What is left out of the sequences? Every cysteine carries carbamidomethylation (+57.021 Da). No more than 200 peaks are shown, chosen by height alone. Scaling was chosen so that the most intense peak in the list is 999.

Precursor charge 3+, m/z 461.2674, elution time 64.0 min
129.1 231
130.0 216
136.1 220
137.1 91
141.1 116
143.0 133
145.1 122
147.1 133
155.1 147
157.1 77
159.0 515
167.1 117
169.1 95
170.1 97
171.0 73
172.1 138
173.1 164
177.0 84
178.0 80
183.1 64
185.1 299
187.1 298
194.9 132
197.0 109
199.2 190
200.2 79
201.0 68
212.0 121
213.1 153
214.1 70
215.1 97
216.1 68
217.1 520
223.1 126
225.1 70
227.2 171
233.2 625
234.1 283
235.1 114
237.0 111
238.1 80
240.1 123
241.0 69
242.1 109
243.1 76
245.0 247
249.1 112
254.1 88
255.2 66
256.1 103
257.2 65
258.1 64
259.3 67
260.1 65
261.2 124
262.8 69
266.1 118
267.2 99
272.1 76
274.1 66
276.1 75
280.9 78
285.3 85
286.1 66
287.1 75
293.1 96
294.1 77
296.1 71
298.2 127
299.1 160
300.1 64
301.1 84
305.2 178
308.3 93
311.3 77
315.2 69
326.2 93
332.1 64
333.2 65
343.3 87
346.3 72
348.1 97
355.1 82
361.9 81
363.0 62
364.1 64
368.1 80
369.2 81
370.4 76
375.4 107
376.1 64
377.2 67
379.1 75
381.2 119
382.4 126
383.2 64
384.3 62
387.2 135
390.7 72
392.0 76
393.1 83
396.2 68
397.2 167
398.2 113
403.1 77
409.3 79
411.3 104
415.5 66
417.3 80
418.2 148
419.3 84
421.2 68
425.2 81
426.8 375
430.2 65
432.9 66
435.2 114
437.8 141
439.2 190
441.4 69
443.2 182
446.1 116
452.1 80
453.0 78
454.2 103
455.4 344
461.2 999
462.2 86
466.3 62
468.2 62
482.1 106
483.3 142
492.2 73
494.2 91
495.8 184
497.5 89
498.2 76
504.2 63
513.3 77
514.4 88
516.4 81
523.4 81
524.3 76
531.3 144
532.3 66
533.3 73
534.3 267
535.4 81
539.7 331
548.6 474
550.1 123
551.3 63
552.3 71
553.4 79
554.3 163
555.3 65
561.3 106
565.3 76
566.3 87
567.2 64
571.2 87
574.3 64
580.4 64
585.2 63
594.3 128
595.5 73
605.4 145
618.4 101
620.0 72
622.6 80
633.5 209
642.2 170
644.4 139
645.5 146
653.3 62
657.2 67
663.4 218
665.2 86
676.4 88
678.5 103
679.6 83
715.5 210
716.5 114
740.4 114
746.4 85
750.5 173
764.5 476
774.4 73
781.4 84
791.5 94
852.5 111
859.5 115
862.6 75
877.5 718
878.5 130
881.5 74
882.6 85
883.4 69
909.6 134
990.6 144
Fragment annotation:
y7: 877.5
a2: 233.2
y6: 764.5
precursor-H2O+++: 455.4
y1: 185.1
y4: 534.3
y5: 663.4
y3: 397.2
y8: 990.6
y7 isotope: 878.5
b2: 261.2
y4 isotope: 535.4
Sequence: FIMILTEHLVR(+10.01) (very high)
Modified residues: a heavy SILAC label on R11 | Calculated monoisotopic mass: 1380.7827 Da | Error: -1.7 ppm | Share of listed intensity explained: 14% | Backbone bonds with an ion: 8 of 10 | Protein match: Nuclear cap-binding protein subunit 1 (NCBP1, Q09161) | Position in protein: 717-727

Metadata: Sample species: Homo sapiens. Experimental condition: strain: HEK293 Flp-In T-REx; material: whole cell lysate; medium: SILAC DMEM high glucose with 10% dialyzed FBS; time: 72 h after siRNA transfection; silac mix: TRABD siRNA versus non-targeting siRNA. Proteins were subjected to digestion with trypsin. The fragmentation method was HCD, and the measurements were made on Orbitrap Ascend. Fragment masses are of low resolution, good to about 0.5 m/z.